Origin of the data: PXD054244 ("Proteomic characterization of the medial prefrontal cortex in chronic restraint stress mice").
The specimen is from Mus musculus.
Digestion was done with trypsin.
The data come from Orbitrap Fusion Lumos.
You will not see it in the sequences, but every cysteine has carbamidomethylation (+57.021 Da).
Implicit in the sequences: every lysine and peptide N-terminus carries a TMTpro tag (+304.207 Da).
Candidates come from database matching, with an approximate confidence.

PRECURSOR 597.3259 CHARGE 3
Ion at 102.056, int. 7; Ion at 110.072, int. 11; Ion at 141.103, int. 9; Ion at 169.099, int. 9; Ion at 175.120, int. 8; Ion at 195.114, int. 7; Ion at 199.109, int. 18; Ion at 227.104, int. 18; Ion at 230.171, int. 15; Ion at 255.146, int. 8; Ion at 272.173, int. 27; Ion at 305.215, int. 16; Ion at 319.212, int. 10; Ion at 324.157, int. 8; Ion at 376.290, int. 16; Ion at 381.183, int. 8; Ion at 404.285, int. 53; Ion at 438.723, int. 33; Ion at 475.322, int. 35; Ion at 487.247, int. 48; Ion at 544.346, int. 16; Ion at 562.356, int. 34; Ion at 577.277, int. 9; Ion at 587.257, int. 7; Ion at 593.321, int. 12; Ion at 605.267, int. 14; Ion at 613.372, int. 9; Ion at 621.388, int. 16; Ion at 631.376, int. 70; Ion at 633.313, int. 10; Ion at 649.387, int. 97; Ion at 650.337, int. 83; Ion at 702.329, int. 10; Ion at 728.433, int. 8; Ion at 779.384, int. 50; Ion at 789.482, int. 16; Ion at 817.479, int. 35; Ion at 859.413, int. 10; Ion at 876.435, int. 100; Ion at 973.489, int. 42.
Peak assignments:
- Imm-E, 102.056
- Imm-H, 110.072
- internal-PA-28, 141.103
- internal-PA, 169.099
- y1, 175.120
- internal-PP, 195.114
- internal-PE-28, 199.109
- internal-PE, 227.104
- y2-17, 255.146
- y2, 272.173
- whole tag, 305.215
- internal-PPE, 324.157
- a1, 376.290
- b1, 404.285
- y8^2, 438.723
- b2, 475.322
- y9^2, 487.247
- b3-18, 544.346
- b3, 562.356
- y5, 593.321
- internal-PEGPSH, 605.267
- a4, 621.388
- b4-18, 631.376
- y6-17, 633.313
- b4, 649.387
- y6, 650.337
- b5-18, 728.433
- y7, 779.384
- a6, 789.482
- b6, 817.479
- y8-17, 859.413
- y8, 876.435
- y9, 973.489
Peptide call: VASSPAPPEGPSHPR
Reliability: confident
Modifications: only the fixed ones | Calculated monoisotopic mass: 1788.9443 Da | Error: +6.4 ppm | Explained intensity: 93% | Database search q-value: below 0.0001 | Taxon: Mus musculus | Order not shown by the fragments: P5-A6, P11-H13